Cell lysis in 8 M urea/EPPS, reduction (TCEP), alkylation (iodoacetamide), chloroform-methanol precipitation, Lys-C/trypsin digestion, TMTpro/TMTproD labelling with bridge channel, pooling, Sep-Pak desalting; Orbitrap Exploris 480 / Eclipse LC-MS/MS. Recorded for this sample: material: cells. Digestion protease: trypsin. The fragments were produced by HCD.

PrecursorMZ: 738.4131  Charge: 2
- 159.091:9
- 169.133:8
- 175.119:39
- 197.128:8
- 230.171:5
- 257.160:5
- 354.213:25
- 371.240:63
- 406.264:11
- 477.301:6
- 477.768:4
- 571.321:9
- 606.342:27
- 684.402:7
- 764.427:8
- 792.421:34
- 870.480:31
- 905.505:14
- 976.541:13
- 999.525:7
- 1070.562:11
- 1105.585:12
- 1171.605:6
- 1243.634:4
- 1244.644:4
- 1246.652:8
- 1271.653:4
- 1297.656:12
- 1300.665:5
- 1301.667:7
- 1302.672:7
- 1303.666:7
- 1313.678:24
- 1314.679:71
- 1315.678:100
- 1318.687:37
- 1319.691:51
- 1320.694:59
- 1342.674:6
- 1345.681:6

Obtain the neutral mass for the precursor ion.
Mass (neutral) 1474.812 Da, computed as (m/z − 1.00728) × 2.

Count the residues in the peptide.
The peptide is 10 residues long.

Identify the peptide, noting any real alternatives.
[TMTpro]-TAEWIAEPVR (0.99)

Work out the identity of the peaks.
159.09 is imm(W); 169.13 is internal PV-CO; 175.12 is y1+; 197.13 is internal PV; 257.16 is y2-NH3+; 354.21 is y3-NH3+; 371.24 is y3+; 406.26 is b1+; 477.30 is b2+; 571.32 is y5+; 606.34 is b3+; 684.40 is y6+; 764.43 is a4+; 792.42 is b4+; 870.48 is y7+; 905.51 is b5+; 976.54 is b6+; 999.53 is y8+; 1070.56 is y9+; 1105.59 is b7+